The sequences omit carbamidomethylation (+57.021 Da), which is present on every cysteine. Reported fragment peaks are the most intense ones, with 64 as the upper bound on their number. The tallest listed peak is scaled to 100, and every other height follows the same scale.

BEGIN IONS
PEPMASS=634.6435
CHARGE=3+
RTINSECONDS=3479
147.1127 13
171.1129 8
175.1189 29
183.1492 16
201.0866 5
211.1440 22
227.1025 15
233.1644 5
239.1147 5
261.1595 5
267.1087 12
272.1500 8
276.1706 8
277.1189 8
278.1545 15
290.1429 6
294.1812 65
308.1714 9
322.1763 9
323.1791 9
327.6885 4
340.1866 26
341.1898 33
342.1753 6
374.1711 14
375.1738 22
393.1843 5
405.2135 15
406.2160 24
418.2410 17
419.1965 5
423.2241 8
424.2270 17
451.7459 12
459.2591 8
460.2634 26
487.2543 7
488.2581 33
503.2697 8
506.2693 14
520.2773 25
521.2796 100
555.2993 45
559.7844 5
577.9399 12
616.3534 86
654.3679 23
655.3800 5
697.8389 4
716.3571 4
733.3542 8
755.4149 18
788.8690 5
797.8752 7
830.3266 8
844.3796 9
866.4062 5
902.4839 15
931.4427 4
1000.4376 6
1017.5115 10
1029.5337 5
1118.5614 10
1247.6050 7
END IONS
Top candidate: [Acetyl]-KHEAFETDFTVHKDR
How sure: 0.90
Formula: C84H124N24O27
Calculated mass: 1900.9068 Da
Bonds covered: 14 of 14
Organism: Mus musculus
Precursor neutral mass: 1900.909 Da
Residues the ladder does not order: none
Ions assigned: y1 at 175.12 | y2 at 290.14 | y3 at 418.24 | y4 at 555.30 | y4++ at 278.15 | y5 at 654.37 | y5++ at 327.69 | y6 at 755.41 | y7 at 902.48 | y7++ at 451.75 | y8 at 1017.51 | y9 at 1118.56 | y9++ at 559.78 | y10 at 1247.61 | y11++ at 697.84 | y12++ at 733.35 | y13++ at 797.88 | y14++ at 866.41 | y14+++ at 577.94 | b1 at 171.11 | b2 at 308.17 | b8 at 1000.44 | y13-H2O++ at 788.87

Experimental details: Derived from Mus musculus. Sample details: material: whole brain lysate immunoprecipitate; treatment: anti-Gαo IP, GDP; dose: 100 µM nucleotide; extract: gel plug in-gel tryptic digest. The peptides come from proteins digested with trypsin. Setup: Q Exactive Plus, HCD.